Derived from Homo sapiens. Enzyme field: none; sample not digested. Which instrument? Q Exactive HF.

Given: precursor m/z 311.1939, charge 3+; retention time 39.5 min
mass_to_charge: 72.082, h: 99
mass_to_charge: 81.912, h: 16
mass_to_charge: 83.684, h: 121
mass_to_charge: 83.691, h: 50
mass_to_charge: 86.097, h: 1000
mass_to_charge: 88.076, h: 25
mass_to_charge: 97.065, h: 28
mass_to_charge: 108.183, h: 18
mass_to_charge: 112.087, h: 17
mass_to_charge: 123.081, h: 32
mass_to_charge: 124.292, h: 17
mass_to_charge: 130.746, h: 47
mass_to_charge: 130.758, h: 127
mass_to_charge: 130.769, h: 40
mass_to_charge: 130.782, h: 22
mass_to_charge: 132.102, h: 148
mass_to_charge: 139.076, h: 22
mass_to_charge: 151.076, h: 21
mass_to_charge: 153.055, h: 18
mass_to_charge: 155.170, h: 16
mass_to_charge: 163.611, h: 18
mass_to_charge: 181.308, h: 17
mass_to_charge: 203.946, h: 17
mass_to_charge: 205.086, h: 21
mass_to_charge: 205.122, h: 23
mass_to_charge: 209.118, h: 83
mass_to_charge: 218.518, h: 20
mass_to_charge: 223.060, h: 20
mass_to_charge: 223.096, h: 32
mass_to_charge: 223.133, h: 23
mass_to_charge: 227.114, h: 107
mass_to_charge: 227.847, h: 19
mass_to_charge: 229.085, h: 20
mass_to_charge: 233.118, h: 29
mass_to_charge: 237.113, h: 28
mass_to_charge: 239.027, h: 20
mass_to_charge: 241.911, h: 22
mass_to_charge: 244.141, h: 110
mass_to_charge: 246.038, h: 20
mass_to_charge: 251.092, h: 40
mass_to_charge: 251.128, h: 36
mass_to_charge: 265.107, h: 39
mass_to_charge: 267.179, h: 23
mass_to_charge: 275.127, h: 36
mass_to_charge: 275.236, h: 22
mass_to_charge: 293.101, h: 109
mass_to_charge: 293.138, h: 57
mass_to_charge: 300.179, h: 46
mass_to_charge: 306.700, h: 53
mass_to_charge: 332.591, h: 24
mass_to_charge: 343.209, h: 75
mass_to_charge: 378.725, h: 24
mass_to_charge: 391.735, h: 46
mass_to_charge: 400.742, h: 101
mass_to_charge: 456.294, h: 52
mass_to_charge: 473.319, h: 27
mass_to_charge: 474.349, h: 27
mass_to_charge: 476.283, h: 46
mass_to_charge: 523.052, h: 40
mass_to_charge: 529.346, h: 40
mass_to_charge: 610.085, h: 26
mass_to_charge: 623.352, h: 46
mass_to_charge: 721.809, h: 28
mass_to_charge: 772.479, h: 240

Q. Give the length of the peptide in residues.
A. The peptide is 8 residues long.

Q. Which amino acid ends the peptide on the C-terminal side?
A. Leucine or isoleucine, written L/I.

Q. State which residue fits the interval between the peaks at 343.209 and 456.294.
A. The spacing of 113.085 matches leucine or isoleucine (L/I), whose residue mass is 113.084.

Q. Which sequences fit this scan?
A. SRVLRTSL
Reliability: highly likely, 95%

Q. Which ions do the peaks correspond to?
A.
132.10 → y1 +L
476.28 → y4 +RTS
244.14 → b2 +SR
343.21 → b3 +V
456.29 → b4 +L
306.70 → b5 2+ +R
400.74 → b7 2+ +TS
227.11 → b2-NH3
391.74 → b7-H2O 2+
72.08 → imm. V
86.10 → imm. L/I
112.09 → imm. R-NH3

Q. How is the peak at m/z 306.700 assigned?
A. m/z 306.700 is b5 2+: the first 5 residues (SRVLR), charge 2+.